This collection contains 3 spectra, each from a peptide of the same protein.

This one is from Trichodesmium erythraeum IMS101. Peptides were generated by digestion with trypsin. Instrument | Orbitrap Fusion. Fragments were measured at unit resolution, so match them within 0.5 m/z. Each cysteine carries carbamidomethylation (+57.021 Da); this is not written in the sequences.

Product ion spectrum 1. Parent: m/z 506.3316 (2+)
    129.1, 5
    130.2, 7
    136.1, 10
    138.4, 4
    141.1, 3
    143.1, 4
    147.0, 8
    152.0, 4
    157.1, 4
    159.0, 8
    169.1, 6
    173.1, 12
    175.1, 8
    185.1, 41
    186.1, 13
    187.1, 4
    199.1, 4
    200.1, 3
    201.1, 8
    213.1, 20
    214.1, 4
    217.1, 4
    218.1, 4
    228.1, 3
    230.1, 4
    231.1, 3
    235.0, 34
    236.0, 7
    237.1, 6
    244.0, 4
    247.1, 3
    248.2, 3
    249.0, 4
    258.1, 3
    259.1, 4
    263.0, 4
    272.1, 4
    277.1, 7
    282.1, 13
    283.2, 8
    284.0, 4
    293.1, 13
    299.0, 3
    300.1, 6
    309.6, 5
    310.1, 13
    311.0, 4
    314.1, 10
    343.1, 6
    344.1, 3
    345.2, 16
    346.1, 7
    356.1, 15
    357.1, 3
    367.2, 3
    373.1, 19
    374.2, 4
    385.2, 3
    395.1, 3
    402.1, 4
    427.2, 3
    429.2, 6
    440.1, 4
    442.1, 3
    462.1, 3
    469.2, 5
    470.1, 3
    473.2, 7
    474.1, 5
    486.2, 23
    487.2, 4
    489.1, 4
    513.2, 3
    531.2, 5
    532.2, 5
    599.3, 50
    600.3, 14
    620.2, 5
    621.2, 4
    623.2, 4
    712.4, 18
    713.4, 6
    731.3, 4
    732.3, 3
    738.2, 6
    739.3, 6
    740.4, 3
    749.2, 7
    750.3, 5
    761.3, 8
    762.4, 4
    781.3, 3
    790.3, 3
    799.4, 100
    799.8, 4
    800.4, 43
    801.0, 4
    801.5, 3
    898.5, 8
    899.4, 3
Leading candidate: LVSIIIPTR
Confidence: 99%
Marked peaks: 175.1 y1; 373.1 y3; 486.2 y4; 599.3 y5; 712.4 y6; 799.4 y7; 898.5 y8; 213.1 b2; 300.1 b3; 258.1 y2-H2O; 259.1 y2-NH3; 356.1 y3-NH3; 469.2 y4-NH3; 282.1 b3-H2O; 185.1 a2; 272.1 a3; 357.1 y3-NH3 isotope; 374.2 y3 isotope; 487.2 y4 isotope; 600.3 y5 isotope; 713.4 y6 isotope; 899.4 y8 isotope

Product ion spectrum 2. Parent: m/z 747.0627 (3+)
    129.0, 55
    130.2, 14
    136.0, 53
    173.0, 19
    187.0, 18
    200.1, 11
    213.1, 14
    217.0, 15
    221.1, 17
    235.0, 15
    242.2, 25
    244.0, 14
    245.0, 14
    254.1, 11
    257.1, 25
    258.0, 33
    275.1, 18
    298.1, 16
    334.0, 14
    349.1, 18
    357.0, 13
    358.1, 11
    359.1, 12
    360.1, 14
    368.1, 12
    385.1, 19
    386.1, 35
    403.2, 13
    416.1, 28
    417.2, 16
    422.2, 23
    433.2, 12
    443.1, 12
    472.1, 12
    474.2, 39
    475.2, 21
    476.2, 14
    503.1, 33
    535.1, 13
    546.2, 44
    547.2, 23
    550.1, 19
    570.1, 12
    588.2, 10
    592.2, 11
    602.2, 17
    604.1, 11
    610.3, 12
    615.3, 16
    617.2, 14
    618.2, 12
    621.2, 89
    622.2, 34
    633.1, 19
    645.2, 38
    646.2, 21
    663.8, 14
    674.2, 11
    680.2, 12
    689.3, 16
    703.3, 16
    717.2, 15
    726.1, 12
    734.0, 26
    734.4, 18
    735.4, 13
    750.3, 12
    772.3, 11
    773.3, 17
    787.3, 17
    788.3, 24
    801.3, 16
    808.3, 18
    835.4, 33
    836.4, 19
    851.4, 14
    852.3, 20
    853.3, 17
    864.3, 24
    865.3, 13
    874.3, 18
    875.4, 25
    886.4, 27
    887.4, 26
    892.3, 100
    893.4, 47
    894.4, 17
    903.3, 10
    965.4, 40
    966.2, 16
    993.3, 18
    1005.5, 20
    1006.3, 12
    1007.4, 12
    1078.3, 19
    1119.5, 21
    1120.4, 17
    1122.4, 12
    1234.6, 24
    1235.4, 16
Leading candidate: IKPDFGEVYANIGTIFAQQK
Confidence: 99%
Marked peaks: 275.1 y2; 403.2 y3; 474.2 y4; 621.2 y5; 734.4 y6; 835.4 y7; 892.3 y8; 1005.5 y9; 503.1 y9++; 1119.5 y10; 242.2 b2; 787.3 b7; 886.4 b8; 1234.6 b11; 674.2 b12++; 129.0 y1-H2O; 257.1 y2-H2O; 258.0 y2-NH3; 386.1 y3-NH3; 875.4 y8-NH3; 136.0 imm. Y; 622.2 y5 isotope; 836.4 y7 isotope; 1006.3 y9 isotope; 1235.4 b11 isotope

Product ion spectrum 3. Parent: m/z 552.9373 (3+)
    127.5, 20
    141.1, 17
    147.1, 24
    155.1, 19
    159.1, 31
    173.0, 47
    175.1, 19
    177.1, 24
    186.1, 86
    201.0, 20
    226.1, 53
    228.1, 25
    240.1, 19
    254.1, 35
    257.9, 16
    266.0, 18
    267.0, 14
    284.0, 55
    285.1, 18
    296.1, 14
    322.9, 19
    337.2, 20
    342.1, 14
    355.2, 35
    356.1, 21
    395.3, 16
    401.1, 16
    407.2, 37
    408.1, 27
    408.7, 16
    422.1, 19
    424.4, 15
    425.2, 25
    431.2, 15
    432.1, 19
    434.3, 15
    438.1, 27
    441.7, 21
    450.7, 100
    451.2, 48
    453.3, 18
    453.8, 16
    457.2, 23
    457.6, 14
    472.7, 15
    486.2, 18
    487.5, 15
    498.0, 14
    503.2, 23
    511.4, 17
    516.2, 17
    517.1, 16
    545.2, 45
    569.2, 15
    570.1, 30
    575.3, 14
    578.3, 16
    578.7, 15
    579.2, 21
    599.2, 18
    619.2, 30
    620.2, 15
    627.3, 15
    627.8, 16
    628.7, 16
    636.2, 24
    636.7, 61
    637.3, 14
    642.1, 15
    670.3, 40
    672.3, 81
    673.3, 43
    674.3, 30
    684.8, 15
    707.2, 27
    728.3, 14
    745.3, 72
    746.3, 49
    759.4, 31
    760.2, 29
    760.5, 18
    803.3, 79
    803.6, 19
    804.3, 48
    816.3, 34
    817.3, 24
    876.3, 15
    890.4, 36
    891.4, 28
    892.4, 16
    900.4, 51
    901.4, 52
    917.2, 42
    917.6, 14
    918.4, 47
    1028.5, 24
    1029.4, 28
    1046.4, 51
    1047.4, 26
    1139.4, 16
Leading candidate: ASINPQETAAENFHK
Confidence: 99%
Marked peaks: 147.1 y1; 284.0 y2; 431.2 y3; 545.2 y4; 745.3 y6; 816.3 y7; 408.7 y7++; 917.2 y8; 1046.4 y9; 636.7 y11++; 159.1 b2; 728.3 y6-NH3; 254.1 b3-H2O; 1047.4 y9 isotope

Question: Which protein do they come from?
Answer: Glycosyl transferase, family 2 (Tery_2707, Q111C8).

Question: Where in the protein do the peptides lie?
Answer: ASINPQETAAENFHK (2-16), IKPDFGEVYANIGTIFAQQK (340-359), LVSIIIPTR (1082-1090).

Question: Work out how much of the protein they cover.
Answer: 44 of the 1486 residues, or 3%.